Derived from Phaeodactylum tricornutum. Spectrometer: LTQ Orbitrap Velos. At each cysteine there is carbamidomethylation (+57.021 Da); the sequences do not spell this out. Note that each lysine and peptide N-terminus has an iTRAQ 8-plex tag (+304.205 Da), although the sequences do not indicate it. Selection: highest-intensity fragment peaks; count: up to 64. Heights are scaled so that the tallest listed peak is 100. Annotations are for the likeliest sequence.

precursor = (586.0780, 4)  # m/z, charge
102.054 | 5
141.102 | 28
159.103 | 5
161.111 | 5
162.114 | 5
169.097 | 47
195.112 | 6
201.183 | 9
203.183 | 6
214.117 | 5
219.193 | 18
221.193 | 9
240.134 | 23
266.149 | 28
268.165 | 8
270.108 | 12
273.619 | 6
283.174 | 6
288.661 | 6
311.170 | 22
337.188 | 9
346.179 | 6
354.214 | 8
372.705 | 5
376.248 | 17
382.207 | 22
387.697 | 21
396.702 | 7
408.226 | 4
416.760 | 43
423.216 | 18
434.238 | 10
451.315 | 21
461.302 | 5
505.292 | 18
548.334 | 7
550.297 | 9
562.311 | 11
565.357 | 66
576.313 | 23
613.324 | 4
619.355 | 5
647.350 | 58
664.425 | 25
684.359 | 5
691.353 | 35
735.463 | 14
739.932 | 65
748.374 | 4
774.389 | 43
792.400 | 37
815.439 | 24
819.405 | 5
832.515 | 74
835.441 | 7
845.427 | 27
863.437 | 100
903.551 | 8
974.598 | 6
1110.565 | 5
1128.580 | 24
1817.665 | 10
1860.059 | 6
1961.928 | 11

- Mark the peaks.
  863.437 [b6]; 832.515 [y5]; 565.357 [y2]; 739.932 [y13++]; 169.097 [int AP]; 416.760 [y5++]; 774.389 [b5-H2O]; 792.400 [b5]; 691.353 [b4]; 266.149 [int APP]; 141.102 [int AP-CO]; 845.427 [b6-H2O]; 664.425 [y3]; 1128.580 [b9]; 240.134 [int APA]; 382.207 [int PAVN]; 311.170 [int APAA]; 451.315 [y1]; 505.292 [b2]; 376.248 [b1]; 735.463 [y4]; 562.311 [b3]; 434.238 [int PPAPA]; 337.188 [int APPA]; 268.165 [int PAV]; 903.551 [y6]; 548.334 [y2-NH3]; 835.441 [a6]; 195.112 [int PP]; 102.054 [imm(E)]; 1110.565 [b9-H2O]; 214.117 [int VN]; 408.226 [int PAPAA]

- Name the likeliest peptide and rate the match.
  AEGETAPPAPAAAAPAVNK
Est. probability: 0.99